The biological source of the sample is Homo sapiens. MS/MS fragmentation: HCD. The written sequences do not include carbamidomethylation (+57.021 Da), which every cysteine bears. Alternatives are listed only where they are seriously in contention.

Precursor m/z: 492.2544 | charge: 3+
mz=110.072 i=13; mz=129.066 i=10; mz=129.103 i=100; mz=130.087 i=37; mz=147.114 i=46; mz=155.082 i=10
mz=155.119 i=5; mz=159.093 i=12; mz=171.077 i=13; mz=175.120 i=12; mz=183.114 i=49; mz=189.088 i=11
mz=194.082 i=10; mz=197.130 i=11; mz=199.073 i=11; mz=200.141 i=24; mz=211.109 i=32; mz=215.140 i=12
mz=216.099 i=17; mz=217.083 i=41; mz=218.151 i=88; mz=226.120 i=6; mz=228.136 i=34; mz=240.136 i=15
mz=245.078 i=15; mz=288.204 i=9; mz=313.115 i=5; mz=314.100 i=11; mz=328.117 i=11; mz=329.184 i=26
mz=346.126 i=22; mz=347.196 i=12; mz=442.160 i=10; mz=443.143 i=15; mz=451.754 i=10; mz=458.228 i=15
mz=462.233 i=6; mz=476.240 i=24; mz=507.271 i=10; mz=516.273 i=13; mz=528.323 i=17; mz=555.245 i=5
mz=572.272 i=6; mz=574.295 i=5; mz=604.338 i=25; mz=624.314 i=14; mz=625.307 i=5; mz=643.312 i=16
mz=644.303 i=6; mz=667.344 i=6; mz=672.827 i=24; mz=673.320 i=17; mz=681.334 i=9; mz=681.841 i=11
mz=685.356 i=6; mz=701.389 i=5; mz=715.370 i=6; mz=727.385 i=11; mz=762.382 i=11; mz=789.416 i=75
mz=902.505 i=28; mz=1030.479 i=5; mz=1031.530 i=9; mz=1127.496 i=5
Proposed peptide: LNTDELGQKEEAK, probability 99%
Modifications: none
Calculated monoisotopic mass: 1473.7311 Da
Error: +7.0 ppm
Share of listed intensity explained: 69%
Protein: Spartin (SPART, Q8N0X7)
Position in protein: 31-43
Observed mass: 1473.741 Da
Stretches of unproven order: G7-Q8
Assigned peaks: {"129.103": "y1-H2O", "218.151": "y2", "789.416": "y7", "147.114": "y1", "217.083": "TD internal", "130.087": "y1-NH3", "228.136": "b2", "211.109": "b2-NH3", "902.505": "y8", "329.184": "b3", "604.338": "y5", "672.827": "y12-NH3^2", "476.240": "y4", "200.141": "a2", "346.126": "TDE internal", "216.099": "NT internal", "245.078": "DE internal", "458.228": "y4-H2O", "624.314": "y11^2", "516.273": "y9^2", "347.196": "y3", "199.073": "TD-H2O internal", "189.088": "TD-CO internal", "681.841": "y12^2+i", "328.117": "TDE-H2O internal", "451.754": "y8^2", "507.271": "y9-H2O^2", "681.334": "y12^2", "715.370": "y6-NH3", "555.245": "b5-H2O"}